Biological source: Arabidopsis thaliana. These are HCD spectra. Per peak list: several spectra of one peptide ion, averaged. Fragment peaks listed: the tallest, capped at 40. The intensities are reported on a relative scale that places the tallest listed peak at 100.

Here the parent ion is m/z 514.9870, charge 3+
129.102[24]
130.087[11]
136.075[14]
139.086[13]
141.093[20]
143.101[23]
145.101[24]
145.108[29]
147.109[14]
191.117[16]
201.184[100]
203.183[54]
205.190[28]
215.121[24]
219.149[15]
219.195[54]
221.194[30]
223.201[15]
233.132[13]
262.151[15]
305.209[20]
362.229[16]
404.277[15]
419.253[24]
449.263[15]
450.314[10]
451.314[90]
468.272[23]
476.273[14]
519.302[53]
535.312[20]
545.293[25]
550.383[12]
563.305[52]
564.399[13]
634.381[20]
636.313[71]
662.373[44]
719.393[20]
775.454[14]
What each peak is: 451.314 = y1; 563.305 = b4; 662.373 = b5; 545.293 = b4-H2O; 419.253 = b2; 305.209 = whole tag; 535.312 = a4; 634.381 = a5; 362.229 = b1; 476.273 = b3; 775.454 = b6; 550.383 = y2
Proposed peptide: (+304.21)-GGGSVIAFVK(+304.21) (99%)
Monoisotopic mass: 1541.9391 Da
Intensity explained: 32%
Source protein: Lactoylglutathione lyase GLX1 (GLX1, O65398)
Taxon: Arabidopsis thaliana
Order not fixed by the main ion series: A7-F8